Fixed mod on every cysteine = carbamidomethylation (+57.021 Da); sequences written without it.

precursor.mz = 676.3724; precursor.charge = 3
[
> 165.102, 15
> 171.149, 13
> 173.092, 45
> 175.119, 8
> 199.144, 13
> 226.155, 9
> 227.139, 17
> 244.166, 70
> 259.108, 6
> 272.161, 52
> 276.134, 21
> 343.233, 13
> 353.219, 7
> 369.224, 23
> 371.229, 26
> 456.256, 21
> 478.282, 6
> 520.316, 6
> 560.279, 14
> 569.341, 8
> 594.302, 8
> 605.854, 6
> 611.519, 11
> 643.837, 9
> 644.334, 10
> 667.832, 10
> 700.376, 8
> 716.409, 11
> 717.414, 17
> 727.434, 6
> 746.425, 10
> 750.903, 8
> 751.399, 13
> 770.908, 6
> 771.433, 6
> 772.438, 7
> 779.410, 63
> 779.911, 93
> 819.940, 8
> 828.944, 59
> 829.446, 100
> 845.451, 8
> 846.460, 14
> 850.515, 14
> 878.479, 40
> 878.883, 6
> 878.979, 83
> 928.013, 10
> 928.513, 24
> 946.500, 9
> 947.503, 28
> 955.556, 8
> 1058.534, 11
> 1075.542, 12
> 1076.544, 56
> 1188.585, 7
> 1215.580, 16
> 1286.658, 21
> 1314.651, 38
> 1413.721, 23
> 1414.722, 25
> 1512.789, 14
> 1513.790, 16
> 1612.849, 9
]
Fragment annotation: y2 +PK 244.17, y3 +V 343.23, y8 955.56, y8²⁺ 478.28, y11 +TDD 1286.66, y11²⁺ 643.84, y13²⁺ +TI 750.90, y14²⁺ +G 779.41, y15²⁺ +V 828.94, y16²⁺ +V 878.48, y17²⁺ +V 928.01, b2 +TA 173.09, b3 +V 272.16, b4 +V 371.23, y2-H2O 226.16, y2-NH3 227.14, y15-H2O²⁺ 819.94, b4-H2O 353.22, y11²⁺ 13C 644.33, y13²⁺ 13C 751.40, y14²⁺ 13C 779.91, y15²⁺ 13C 829.45, y16²⁺ 13C 878.98
First choice: TAVVVGTITDDVRVQ[Deamidated]EVPK [85%] or other [15%]
Mods: deamidation on Q15 | Molecular formula: C88H151N23O31 | Monoisotopic mass: 2026.0946 Da | Error: +0.4 ppm | Intensity explained: 57% | Cleavages seen: 9 of 18 | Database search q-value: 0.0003 | Species: Homo sapiens

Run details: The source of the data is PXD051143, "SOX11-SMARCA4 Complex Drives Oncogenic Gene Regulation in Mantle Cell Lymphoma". Sample from Homo sapiens. Sample details: strain: JVM2; material: nuclear protein extract; genotype: BioID2-SOX11 fusion; treatment: doxycycline 0.1 ug/mL and biotin 50 uM; time: 24 h; extract: streptavidin pull-down of biotinylated proteins. Digestion of the proteins employed trypsin. Data were collected with HCD fragmentation on Orbitrap Fusion Lumos.